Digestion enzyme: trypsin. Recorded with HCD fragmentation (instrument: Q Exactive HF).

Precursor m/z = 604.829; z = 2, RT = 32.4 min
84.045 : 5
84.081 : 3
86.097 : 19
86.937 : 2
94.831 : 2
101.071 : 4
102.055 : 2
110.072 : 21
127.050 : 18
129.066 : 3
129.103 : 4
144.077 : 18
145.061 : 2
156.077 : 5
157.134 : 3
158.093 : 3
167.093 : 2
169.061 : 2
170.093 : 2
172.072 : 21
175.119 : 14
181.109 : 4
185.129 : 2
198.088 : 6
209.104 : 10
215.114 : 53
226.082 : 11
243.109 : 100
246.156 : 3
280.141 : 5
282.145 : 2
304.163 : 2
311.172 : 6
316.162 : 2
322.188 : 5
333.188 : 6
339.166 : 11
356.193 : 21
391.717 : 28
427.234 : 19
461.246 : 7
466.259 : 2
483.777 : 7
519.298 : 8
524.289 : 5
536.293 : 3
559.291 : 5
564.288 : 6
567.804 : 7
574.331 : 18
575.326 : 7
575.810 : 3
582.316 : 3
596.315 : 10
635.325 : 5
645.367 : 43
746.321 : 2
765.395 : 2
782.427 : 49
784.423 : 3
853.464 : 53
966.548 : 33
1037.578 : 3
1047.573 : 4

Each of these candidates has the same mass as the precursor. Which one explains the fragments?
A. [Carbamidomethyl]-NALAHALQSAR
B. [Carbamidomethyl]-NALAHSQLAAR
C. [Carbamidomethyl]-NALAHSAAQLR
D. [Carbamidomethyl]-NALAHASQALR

A
Totals of matched b and y ions: 19 for A, 15 for B, 14 for C and 16 for D.

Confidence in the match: 90%
Fragment ions:
immonium Q-17	84.045
immonium L/I	86.097
immonium Q	101.071
immonium H	110.072
a_1	144.077
internal AL-28	157.134
y_1-17	158.093
b_1	172.072
y_1	175.119
internal AH-28	181.109
internal AL	185.129
internal AH	209.104
a_2	215.114
b_2-17	226.082
b_2	243.109
y_2	246.156
internal AHA	280.141
y_3-17	316.162
internal LAH	322.188
y_3	333.188
b_3-17	339.166
b_3	356.193
y_7^2+	391.717
b_4	427.234
y_4	461.246
y_9^2+	483.777
y_10^2+	519.298
a_5	536.293
b_5	564.288
y_5	574.331
precursor-17^2+	596.315
b_6	635.325
y_6	645.367
y_7-17	765.395
y_7	782.427
y_8	853.464
y_9	966.548
y_10	1037.578